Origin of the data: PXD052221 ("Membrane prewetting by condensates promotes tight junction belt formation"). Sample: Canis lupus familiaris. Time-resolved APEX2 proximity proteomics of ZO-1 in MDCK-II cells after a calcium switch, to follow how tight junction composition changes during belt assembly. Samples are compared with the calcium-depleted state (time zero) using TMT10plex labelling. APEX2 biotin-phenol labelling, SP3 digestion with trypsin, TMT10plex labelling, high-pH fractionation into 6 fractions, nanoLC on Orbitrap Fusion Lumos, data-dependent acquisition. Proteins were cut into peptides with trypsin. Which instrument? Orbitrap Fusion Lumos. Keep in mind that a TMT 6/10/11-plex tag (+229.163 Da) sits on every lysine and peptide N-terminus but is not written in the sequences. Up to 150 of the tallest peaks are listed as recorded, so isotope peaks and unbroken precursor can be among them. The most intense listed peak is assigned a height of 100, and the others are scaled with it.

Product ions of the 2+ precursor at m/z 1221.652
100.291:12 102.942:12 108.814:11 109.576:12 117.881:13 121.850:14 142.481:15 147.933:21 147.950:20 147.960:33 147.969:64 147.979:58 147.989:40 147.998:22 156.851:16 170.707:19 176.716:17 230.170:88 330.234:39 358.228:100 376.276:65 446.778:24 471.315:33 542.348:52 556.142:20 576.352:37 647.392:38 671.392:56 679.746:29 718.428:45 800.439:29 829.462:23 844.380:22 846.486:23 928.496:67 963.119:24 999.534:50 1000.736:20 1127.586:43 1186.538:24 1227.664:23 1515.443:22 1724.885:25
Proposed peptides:
1) QLAEEQAQAQAQAQAAAEK | 99%
PTMs: only the fixed ones
Calculated monoisotopic mass: 2441.2916 Da
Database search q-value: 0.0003
Protein's organism: Canis lupus
Residues whose order the peaks leave open: A9-A13, A17-E18
Ion assignments: {"230.170": "cleaved tag", "330.234": "a_1+", "358.228": "b_1+", "376.276": "y_1+", "471.315": "b_2+", "542.348": "b_3+", "576.352": "y_3+", "647.392": "y_4+", "671.392": "b_4+", "718.428": "y_5+", "800.439": "b_5+", "829.462": "y_6-NH3+", "846.486": "y_6+", "928.496": "b_6+", "999.534": "b_7+", "1127.586": "b_8+", "1227.664": "y_10-NH3+", "1724.885": "b_14+"}